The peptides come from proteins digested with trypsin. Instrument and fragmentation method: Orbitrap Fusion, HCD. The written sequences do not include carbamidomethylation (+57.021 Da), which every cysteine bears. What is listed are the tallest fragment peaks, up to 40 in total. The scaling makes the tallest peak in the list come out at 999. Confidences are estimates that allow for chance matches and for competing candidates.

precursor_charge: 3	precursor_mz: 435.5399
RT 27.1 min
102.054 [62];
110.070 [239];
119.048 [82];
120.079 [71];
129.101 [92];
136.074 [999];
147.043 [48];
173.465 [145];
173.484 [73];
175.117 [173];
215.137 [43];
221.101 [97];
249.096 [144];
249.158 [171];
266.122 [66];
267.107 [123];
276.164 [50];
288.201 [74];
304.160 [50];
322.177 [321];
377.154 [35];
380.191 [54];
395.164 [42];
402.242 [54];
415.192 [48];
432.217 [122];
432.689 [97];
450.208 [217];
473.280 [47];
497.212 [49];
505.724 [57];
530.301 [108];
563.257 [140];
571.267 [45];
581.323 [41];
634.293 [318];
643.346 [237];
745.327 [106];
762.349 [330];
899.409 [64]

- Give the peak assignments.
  {"imm(E)": 102.054, "imm(H)": 110.070, "imm(Y)": 136.074, "y1": 175.117, "internal EH-H2O": 249.096, "a2": 249.158, "internal HQ": 266.122, "internal EH": 267.107, "y2": 304.160, "internal EHQ-H2O": 377.154, "internal LEH": 380.191, "internal EHQ": 395.164, "y3-NH3": 415.192, "y3": 432.217, "y7^2+": 450.208, "y8-H2O^2+": 505.724, "y4": 563.257, "y9^2+": 571.267, "y5": 634.293, "y6-NH3": 745.327, "y6": 762.349, "y7": 899.409}

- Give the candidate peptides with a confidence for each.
  YLEHQAMQER 99%

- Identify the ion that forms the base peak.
  m/z: 136.074 | Ion: imm(Y) | Description: the immonium ion of tyrosine

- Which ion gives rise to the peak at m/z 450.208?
  The ion y7^2+ gives the peak at m/z 450.208; it corresponds to the last 7 residues (HQAMQER), charge 2+.

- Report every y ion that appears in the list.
  y1, y2, y3, y4, y5, y6, y7 and y9.

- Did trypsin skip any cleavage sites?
  Zero.